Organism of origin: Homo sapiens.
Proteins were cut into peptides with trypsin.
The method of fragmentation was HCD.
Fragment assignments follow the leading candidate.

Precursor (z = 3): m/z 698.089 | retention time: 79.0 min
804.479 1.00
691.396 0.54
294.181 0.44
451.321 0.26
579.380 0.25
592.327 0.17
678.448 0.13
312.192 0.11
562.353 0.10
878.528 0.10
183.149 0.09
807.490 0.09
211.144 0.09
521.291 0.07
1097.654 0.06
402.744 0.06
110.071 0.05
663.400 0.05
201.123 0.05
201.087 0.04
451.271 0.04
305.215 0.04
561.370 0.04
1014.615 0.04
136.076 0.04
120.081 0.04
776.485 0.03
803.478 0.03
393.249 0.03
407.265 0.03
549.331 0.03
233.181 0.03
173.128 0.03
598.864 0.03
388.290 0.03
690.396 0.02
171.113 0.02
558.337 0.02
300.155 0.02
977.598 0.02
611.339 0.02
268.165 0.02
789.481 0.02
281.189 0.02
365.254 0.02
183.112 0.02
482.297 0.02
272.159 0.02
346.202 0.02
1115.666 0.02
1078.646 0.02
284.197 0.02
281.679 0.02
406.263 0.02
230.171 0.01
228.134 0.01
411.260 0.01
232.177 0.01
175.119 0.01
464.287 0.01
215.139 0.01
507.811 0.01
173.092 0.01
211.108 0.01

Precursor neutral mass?
The calculation (m/z − 1.00728) × 3 returns 2091.245 Da.

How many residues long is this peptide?
Residue count: 14.

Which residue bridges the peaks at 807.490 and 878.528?
For a gap of 71.038, the match is alanine (A), with residue mass 71.037.

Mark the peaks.
y1+ +K[TMTpro] = 451.321 | y2+ +Q = 579.380 | y3+ +V = 678.448 | y4+ +E = 807.490 | y5+ +A = 878.528 | y6+ +V = 977.598 | y7+ +T = 1078.646 | b1+ +[TMTpro]-T = 406.263 | b2+ +D = 521.291 | b3+ +A = 592.327 | b4+ +V = 691.396 | b5+ +L = 804.479 | b7+ +PL = 1014.615 | b8+ +T = 1115.666 | y2-H2O+ = 561.370 | y2-NH3+ = 562.353 | y2-NH3++ = 281.679 | y4-H2O+ = 789.481 | b8-H2O+ = 1097.654 | a4+ = 663.400 | a5+ = 776.485 | internal AV = 171.113 | internal AE-CO = 173.092 | internal TV-CO = 173.128 | internal TV-H2O = 183.112 | internal LP-CO = 183.149 | internal AE = 201.087 | internal TV = 201.123 | internal LP = 211.144 | internal LT = 215.139 | internal VQ = 228.134 | internal TVA = 272.159 | internal AVL = 284.197 | internal PLT-H2O = 294.181 | internal VAE = 300.155 | internal PLT = 312.192 | internal PLTV = 411.260 | internal PLTVA = 482.297 | internal PLTVAE = 611.339 | cleaved tag = 305.215

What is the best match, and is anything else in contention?
1) [TMTpro]-TDAVLPLTVAEVQK[TMTpro] - very high, 99%